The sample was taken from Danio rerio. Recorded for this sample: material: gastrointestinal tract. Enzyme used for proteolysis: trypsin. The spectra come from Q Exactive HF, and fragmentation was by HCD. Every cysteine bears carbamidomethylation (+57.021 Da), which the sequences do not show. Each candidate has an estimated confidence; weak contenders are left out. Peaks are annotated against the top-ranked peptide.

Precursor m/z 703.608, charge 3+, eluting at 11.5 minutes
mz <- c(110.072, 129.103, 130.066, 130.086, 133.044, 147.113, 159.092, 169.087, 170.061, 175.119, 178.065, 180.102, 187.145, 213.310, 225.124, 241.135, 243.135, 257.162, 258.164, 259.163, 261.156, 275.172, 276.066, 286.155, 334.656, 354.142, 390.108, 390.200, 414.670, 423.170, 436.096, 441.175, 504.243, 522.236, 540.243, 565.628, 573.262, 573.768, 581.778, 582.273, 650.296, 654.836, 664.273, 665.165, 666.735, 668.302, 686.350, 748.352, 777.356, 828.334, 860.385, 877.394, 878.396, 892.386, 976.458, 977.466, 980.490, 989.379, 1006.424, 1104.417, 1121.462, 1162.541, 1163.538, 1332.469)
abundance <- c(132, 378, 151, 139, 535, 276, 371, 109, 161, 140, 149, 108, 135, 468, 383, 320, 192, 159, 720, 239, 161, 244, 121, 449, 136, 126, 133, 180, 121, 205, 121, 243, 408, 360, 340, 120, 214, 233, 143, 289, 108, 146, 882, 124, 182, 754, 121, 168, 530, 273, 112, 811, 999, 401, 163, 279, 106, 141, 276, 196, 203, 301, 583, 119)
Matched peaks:
- y1, 147.113
- y2, 275.172
- y3, 390.200
- y4, 504.243
- y5, 664.273
- y6, 777.356
- y7, 892.386
- y8, 1006.424
- y9, 1121.462
- b3, 354.142
- b4, 441.175
- b5, 540.243
- b6, 668.302
- b6²⁺, 334.656
- b7, 828.334
- b7²⁺, 414.670
- b11, 1332.469
- b11²⁺, 666.735
- y1-H2O, 129.103
- y1-NH3, 130.086
- y2-H2O, 257.162
- b5-H2O, 522.236
- b6-H2O, 650.296
- int. CDN, 390.108
- int. CCD, 436.096
- Imm-H, 110.072
- Imm-C(cam), 133.044
Peptide call: TDHSVQCCDNDLCNDQK - 99%
Modified residues: only the fixed ones; Elemental formula: C79H125N27O35S3; Matched intensity: 44%; Source protein: Uncharacterized protein LOC566752 precursor (si:dkey-102g19.3, A0AB13A3T4); Location: 83-99; Order taken from the database: T1-H3